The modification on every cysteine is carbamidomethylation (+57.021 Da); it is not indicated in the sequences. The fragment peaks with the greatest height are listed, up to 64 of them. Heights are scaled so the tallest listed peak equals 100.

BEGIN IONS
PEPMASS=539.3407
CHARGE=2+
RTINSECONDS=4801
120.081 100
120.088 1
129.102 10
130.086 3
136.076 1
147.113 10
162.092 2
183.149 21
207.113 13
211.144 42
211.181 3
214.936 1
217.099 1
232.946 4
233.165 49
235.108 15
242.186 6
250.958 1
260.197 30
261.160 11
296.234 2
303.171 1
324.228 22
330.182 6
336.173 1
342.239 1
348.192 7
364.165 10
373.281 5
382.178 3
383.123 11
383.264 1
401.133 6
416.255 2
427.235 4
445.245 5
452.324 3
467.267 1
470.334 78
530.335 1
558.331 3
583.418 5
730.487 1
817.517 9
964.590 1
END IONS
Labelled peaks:
- 120.081: Imm-F
- 129.102: y1-H2O
- 130.086: y1-NH3
- 147.113: y1
- 183.149: int. IP-CO
- 207.113: int. FS-CO
- 211.144: int. IP
- 217.099: int. FS-H2O
- 233.165: a2
- 235.108: int. FS
- 242.186: y2-H2O
- 260.197: y2
- 261.160: b2
- 324.228: int. IPL
- 330.182: b3-H2O
- 348.192: b3
- 364.165: int. FSF-H2O
- 373.281: y3
- 382.178: int. FSF
- 445.245: int. SFIP
- 452.324: y4-H2O
- 470.334: y4
- 530.335: prec-H2O 2+
- 583.418: y5
- 730.487: y6
- 817.517: y7
- 964.590: y8
ID: IFSFIPLLK, probability 0.99
Chemical formula: C56H88N10O11; Theoretical neutral mass: 1076.6634 Da; Error: +3.2 ppm; From protein: ABC transporter, ATP-binding protein, HlyB family (TDE_0185, Q73RA6); Residues: 217-225; Taxon: Treponema denticola; Precursor neutral mass: 1076.667 Da; Residues the ladder does not order: none

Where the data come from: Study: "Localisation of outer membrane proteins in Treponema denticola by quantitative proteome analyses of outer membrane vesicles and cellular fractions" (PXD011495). The biological material was derived from Treponema denticola ATCC 35405. Sample conditions: strain: ATCC 35405. The proteins underwent trypsin digestion. Peptides were fragmented with HCD and the spectra were recorded on Q Exactive.